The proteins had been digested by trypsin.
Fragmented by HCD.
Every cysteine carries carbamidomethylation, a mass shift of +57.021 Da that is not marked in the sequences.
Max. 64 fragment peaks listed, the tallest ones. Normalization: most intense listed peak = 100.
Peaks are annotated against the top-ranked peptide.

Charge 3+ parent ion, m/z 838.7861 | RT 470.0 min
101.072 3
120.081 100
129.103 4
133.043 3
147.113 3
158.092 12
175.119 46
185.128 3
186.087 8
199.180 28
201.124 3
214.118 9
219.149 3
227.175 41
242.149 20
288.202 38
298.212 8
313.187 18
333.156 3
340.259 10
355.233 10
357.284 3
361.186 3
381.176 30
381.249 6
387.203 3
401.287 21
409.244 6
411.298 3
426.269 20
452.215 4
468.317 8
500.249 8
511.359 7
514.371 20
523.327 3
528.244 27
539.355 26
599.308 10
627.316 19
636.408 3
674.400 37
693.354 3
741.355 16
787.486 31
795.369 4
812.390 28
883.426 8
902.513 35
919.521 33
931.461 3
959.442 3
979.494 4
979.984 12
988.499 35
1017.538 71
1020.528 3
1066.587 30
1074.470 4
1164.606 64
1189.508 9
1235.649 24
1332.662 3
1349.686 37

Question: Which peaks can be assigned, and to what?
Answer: 175.119 is y1 +R, 288.202 is y2 +I, 401.287 is y3 +L, 514.371 is y4 +L, 674.400 is y5 +C, 787.486 is y6 +L, 902.513 is y7 +D, 1017.538 is y8 +D, 1164.606 is y9 +F, 1235.649 is y10 +A, 1349.686 is y11 +N, 988.499 is y17^2, 227.175 is b2 +LL, 340.259 is b3 +L, 468.317 is b4 +Q, 539.355 is b5 +A, 636.408 is b6 +P, 919.521 is b9 +PGE, 1066.587 is b10 +F, 158.092 is y1-NH3, 1332.662 is y11-NH3, 931.461 is y16-NH3^2, 979.494 is y17-H2O^2, 979.984 is y17-NH3^2, 199.180 is a2, 511.359 is a5, 186.087 is NA internal, 214.118 is VN internal, 242.149 is LQ internal, 313.187 is LQA internal, 333.156 is NAF internal, 355.233 is LLQ internal, 361.186 is FVN internal, 381.176 is PPGE internal, 387.203 is LCL internal, 426.269 is LLQA internal, 528.244 is PPGEF internal, 627.316 is PPGEFV internal, 101.072 is imm(Q), 120.081 is imm(F), 133.043 is imm(C(cam))

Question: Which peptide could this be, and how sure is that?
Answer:
* LLLQAPPGEFVNAFDDLCLLIR - 99%

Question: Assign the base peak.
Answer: m/z: 120.081 | Ion: imm(F) | Description: the immonium ion of phenylalanine

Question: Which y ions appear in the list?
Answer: y1, y2, y3, y4, y5, y6, y7, y8, y9, y10, y11 and y17.